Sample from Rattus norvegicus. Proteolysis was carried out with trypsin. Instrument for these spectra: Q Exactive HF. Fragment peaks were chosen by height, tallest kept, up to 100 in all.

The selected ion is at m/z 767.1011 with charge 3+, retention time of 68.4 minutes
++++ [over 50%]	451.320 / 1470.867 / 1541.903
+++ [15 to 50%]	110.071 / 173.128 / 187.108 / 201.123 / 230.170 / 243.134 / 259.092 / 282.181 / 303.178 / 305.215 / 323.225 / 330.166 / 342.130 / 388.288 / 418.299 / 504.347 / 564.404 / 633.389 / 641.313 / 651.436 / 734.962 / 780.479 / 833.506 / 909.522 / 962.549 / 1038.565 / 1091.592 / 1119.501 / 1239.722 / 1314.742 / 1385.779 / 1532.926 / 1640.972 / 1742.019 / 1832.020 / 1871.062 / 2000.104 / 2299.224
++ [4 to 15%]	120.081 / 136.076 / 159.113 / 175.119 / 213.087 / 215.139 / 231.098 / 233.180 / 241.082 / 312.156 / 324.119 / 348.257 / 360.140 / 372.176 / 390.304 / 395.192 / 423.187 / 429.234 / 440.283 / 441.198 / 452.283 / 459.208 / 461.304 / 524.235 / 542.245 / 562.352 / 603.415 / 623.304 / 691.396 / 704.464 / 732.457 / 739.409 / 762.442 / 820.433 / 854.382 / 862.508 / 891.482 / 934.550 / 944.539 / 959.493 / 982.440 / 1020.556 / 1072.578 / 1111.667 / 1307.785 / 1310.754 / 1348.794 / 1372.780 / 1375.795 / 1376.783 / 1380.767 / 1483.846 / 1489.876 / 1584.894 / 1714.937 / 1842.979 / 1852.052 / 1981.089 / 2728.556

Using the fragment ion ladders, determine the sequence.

For the precursor at m/z 767.1011 in charge state 3+, the neutral mass is 2298.281 Da.

Series: y; read from: C-terminus; start: water plus a proton (19.018):
y1 451.320: +432.302 = K(+304.21)
y2 564.404: +113.084 = L/I
y3 651.436: +87.032 = S
y4 780.479: +129.043 = E
y5 909.522: +129.043 = E
y6 1038.565: +129.043 = E
y7 1470.867: +432.302 = K(+304.21)
y8 1541.903: +71.036 = A
y9 1640.972: +99.069 = V
y10 1742.019: +101.047 = T
y11 1871.062: +129.043 = E
y12 2000.104: +129.042 = E
Spacing between the final y ion and MH+: 299.18 = a gap of unknown composition

We read the b series from the N-terminus, starting from a proton (1.007):
b2 187.108: +186.101 = a gap consistent with S + V
b4 429.234: +242.126 = a gap consistent with E + L/I

The complement of y 2000.104 lies 113.08 from b 187.108: L/I

What the steps support is [186.101 Da]LEETVAK(tmtpro)EEESLK(tmtpro); they leave the rest open. Any L could be I.

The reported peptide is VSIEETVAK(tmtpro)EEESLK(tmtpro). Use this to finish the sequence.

VS weighs 186.100, for the gap of 186.101.
The peptide's calculated mass is 2298.282 Da.

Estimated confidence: 0.99
Interpreted peaks: y1 at 451.320; y2 at 564.404; y3 at 651.436; y4 at 780.479; y5 at 909.522; y6 at 1038.565; y7 at 1470.867; y8 at 1541.903; y9 at 1640.972; y10 at 1742.019; y11 at 1871.062; y12 at 2000.104; b2 at 187.108; b4 at 429.234; y6-H2O at 1020.556; y10-H2O(2+) at 862.508; b3-H2O at 282.181; b6-H2O at 641.313; a2 at 159.113; int(SIE-H2O) at 312.156; int(SIE) at 330.166; int(EET-H2O) at 342.130; int(EET) at 360.140; int(IEE) at 372.176; int(SIEE) at 459.208; int(VAK(tmtpro)) at 603.415; int(AK(tmtpro)E) at 633.389; int(K(tmtpro)EE) at 691.396; int(TVAK(tmtpro)) at 704.464; int(VAK(tmtpro)E) at 732.457; int(K(tmtpro)EEE) at 820.433; intact tag at 305.215